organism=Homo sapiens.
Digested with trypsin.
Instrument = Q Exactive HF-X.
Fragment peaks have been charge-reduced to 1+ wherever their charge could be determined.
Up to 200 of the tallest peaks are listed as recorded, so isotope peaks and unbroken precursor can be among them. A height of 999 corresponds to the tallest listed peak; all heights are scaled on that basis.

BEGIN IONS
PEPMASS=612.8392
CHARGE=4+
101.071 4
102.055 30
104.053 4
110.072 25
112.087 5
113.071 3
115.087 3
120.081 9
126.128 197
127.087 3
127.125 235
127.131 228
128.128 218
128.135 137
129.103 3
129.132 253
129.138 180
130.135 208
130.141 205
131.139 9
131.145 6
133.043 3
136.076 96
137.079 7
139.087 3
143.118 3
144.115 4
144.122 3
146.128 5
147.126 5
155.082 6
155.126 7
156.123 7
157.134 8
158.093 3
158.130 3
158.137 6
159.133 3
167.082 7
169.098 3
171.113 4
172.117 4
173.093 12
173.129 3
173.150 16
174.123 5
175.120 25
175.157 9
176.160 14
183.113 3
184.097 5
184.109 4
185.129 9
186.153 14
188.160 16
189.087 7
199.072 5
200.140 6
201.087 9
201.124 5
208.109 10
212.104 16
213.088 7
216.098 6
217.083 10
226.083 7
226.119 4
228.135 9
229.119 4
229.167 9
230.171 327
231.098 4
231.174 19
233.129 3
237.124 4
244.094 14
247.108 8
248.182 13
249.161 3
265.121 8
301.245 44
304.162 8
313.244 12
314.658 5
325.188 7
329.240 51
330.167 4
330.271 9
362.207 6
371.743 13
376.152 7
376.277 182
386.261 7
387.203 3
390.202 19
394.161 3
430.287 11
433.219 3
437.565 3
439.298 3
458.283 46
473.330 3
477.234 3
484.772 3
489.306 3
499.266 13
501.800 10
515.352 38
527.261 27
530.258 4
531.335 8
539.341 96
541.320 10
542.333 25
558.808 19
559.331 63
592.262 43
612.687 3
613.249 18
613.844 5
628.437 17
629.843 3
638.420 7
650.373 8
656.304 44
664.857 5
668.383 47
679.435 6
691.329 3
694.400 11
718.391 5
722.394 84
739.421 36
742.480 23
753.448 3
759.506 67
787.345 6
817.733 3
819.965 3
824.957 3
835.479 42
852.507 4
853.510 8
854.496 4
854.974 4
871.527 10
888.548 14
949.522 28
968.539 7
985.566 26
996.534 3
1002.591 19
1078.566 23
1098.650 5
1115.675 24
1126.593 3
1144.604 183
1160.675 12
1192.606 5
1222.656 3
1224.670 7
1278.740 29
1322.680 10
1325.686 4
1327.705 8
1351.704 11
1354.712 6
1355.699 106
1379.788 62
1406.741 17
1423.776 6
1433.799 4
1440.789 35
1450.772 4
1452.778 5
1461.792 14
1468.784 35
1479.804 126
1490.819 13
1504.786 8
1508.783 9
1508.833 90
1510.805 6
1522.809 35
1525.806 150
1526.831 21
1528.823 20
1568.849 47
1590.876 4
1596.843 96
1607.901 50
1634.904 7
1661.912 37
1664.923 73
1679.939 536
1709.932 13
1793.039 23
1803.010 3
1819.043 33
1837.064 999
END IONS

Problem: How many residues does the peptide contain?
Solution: Residues: 15.

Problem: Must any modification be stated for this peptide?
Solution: Yes - a TMT 6/10/11-plex tag on the N-terminus, carbamidomethylation on C1, a TMT 6/10/11-plex tag on K5 and a TMT 6/10/11-plex tag on K15.

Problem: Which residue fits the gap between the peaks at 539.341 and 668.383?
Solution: The interval measures 129.042 and matches glutamate (E), residue mass 129.043.

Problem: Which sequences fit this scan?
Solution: (tmt)-C(cam)HEMK(tmt)PNLGAIAEYK(tmt)
Posterior probability: 99%

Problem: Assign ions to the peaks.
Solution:
| m/z | ion |
|---|---|
| 376.277 | y1 |
| 539.341 | y2 |
| 668.383 | y3 |
| 739.421 | y4 |
| 852.507 | y5 |
| 1793.039 | y12 |
| 390.202 | b1 |
| 527.261 | b2 |
| 656.304 | b3 |
| 787.345 | b4 |
| 1144.604 | b5 |
| 1355.699 | b7 |
| 1468.784 | b8 |
| 1525.806 | b9 |
| 1596.843 | b10 |
| 1709.932 | b11 |
| 650.373 | y3-H2O |
| 722.394 | y4-NH3 |
| 835.479 | y5-NH3 |
| 1126.593 | b5-H2O |
| 1450.772 | b8-H2O |
| 1508.783 | b9-NH3 |
| 362.207 | a1 |
| 499.266 | a2 |
| 1327.705 | a7 |
| 1440.789 | a8 |
| 1568.849 | a10 |
| 1224.670 | p²⁺ |
| 325.188 | internal PNL |
| 477.234 | internal IAEY |
| 102.055 | Imm-E |
| 104.053 | Imm-M |
| 110.072 | Imm-H |
| 133.043 | Imm-C(cam) |
| 136.076 | Imm-Y |
| 230.171 | intact tag |
| 126.128 | reporter ion |
| 127.125 | reporter ion |
| 127.131 | reporter ion |
| 128.128 | reporter ion |
| 128.135 | reporter ion |
| 129.132 | reporter ion |
| 129.138 | reporter ion |
| 130.135 | reporter ion |
| 130.141 | reporter ion |
| 131.139 | reporter ion |
| 131.145 | reporter ion |
| 137.079 | Imm-Y 13C |
| 231.174 | intact tag 13C |

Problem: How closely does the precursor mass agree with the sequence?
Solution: The error is +0.1 ppm, given a calculated m/z of 612.8391.

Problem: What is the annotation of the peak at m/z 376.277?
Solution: m/z 376.277 is y1: the last residue (K), charge 1+.

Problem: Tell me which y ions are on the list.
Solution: y1, y2, y3, y4, y5 and y12.